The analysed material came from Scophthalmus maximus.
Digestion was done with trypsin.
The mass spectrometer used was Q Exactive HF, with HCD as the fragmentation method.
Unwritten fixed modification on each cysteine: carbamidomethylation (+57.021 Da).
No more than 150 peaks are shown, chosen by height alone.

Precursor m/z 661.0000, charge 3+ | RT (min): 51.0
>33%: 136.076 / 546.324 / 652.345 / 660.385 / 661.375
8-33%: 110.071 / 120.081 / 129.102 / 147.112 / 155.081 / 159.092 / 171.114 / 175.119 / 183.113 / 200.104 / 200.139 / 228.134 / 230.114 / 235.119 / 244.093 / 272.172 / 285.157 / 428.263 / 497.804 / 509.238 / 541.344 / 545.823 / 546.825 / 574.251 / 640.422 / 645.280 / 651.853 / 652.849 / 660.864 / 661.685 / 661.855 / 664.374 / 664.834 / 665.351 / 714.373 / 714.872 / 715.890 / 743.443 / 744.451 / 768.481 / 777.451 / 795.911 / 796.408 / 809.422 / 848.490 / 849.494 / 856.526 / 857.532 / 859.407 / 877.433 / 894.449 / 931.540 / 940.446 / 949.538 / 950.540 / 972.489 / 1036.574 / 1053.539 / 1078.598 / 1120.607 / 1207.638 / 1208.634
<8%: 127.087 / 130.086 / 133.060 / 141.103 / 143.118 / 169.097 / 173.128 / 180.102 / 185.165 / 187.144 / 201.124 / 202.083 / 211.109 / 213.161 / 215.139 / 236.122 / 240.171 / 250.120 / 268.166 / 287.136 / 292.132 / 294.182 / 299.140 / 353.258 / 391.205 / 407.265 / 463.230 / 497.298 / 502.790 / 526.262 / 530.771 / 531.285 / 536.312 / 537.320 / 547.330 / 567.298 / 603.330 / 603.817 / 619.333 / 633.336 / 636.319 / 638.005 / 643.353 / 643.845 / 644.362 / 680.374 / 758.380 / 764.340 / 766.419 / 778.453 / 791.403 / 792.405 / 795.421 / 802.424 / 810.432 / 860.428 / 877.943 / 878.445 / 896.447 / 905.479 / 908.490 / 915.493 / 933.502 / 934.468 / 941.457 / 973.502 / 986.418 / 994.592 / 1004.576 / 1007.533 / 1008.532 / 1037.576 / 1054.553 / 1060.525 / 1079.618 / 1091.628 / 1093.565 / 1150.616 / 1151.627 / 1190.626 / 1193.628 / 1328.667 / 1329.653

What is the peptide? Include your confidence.
LNYYVGGEIITIAHM[Oxidation]DR [99%]

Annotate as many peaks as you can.
175.119 y1, 574.251 y4, 645.280 y5, 859.407 y7, 972.489 y8, 636.319 y11 2+, 1328.667 y12, 664.834 y12 2+, 714.373 y13 2+, 795.911 y14 2+, 877.433 y15 2+, 934.468 y16 2+, 228.134 b2, 391.205 b3, 908.490 y8-CH4SO, 1150.616 y10-CH4SO, 1207.638 y11-CH4SO, 211.109 b2-NH3, 200.139 a2, 110.071 Imm-H, 136.076 Imm-Y, 714.872 y13 2+ M+1, 796.408 y14 2+ M+1, 1151.627 y10-CH4SO M+1, 1208.634 y11-CH4SO M+1
Likely also present: GPILMELQTYR/2 at m/z 660.86, with 155.081 b2, 268.166 b3, 680.374 y5, 809.422 y6, 1053.539 y8